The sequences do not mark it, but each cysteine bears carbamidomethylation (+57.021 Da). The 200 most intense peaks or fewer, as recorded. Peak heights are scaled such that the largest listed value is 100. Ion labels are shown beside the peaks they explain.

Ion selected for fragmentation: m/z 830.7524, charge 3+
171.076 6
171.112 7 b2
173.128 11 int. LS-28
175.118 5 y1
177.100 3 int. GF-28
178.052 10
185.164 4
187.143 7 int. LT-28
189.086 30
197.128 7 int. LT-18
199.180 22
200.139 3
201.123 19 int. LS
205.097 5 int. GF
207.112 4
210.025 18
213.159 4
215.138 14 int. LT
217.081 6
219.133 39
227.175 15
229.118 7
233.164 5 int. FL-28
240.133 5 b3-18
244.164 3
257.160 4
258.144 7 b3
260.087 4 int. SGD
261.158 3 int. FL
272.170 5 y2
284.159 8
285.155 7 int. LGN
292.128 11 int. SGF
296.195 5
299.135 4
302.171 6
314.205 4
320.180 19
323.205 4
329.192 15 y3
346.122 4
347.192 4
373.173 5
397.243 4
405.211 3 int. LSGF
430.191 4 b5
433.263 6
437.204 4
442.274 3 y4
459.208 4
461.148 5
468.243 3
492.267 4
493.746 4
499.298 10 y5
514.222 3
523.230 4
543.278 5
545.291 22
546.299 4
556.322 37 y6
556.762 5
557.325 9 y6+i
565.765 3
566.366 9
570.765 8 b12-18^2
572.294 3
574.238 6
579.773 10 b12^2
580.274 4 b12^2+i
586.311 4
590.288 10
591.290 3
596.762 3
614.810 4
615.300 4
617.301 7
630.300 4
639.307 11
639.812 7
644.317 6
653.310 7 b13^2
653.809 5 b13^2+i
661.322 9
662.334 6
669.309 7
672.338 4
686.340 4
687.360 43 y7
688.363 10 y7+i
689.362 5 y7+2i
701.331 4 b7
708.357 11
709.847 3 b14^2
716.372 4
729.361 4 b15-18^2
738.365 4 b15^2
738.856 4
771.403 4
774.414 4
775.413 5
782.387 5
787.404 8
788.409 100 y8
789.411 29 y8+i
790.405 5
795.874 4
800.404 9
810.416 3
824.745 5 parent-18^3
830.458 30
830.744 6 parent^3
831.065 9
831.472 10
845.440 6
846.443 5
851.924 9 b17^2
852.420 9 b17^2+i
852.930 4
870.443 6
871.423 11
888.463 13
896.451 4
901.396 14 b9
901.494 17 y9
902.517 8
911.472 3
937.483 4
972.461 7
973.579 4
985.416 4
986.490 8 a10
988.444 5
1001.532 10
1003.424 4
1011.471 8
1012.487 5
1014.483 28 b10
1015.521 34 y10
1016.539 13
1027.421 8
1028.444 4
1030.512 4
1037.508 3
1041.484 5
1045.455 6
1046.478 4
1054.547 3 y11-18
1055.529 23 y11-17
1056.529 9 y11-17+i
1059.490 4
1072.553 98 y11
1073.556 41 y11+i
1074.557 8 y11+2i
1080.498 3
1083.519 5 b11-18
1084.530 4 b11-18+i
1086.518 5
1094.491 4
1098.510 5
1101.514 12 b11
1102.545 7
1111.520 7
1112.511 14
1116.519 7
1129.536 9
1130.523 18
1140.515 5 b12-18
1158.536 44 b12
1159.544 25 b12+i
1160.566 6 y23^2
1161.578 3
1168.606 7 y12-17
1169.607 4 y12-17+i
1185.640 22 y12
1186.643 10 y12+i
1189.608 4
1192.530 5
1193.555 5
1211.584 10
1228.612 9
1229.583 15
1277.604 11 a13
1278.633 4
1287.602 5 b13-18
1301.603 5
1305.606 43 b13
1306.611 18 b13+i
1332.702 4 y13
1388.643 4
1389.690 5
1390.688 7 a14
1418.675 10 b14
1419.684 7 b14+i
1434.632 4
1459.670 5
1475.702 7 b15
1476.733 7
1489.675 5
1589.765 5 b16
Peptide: IGSGDRDEALSGFLGNLTMGGLGPR
ID confidence: near certain
PTMs: none
Elemental formula: C105H172N32O36S
Calculated mass: 2489.2333 Da
Precursor mass error: +0.8 ppm
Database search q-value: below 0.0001

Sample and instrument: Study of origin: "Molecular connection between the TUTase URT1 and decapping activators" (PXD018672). Source organism: Arabidopsis thaliana. Protein digestion was performed with trypsin.